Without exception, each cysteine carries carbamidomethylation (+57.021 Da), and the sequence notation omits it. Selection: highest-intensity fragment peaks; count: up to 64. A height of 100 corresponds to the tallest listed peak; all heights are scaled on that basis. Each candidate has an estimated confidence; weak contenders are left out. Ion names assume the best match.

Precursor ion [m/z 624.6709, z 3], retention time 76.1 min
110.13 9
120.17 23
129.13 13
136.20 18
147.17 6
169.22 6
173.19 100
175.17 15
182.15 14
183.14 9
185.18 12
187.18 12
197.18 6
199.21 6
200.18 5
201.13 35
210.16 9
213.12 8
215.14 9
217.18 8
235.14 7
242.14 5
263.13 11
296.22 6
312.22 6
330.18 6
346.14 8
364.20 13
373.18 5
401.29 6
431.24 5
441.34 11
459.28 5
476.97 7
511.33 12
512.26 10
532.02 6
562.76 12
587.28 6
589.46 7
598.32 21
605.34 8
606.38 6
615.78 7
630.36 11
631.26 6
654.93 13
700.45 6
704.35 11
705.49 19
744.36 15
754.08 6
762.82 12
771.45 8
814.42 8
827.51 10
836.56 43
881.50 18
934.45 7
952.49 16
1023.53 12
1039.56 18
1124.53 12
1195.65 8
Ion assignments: y1 175.17 | y3 373.18 | y3^2 187.18 | y6 630.36 | y7 744.36 | y8 881.50 | y8^2 441.34 | y9 952.49 | y9^2 476.97 | y10 1023.53 | y11 1124.53 | y11^2 562.76 | y12 1195.65 | y12^2 598.32 | y13^2 654.93 | y14^2 705.49 | y15^2 762.82 | y16^2 836.56 | b2 201.13 | y9-H2O 934.45 | y12-H2O^2 589.46 | y16-H2O^2 827.51 | b3-H2O 330.18 | a2 173.19 | Imm-H 110.13 | Imm-F 120.17
Peptide call: TVFDTLATAAHNGTVVVR
Estimated probability: 99%
Bonds covered: 13 of 17; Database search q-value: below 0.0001; Neutral mass: 1870.991 Da; Order taken from the database: T1-V2, G13-V15

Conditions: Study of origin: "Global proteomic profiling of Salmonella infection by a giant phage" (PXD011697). Sample organism: Salmonella phage SPN3US. Digestion of the proteins employed trypsin. Analysis was carried out on Orbitrap Fusion Lumos. Fragments were measured at unit resolution, so match them within 0.5 m/z.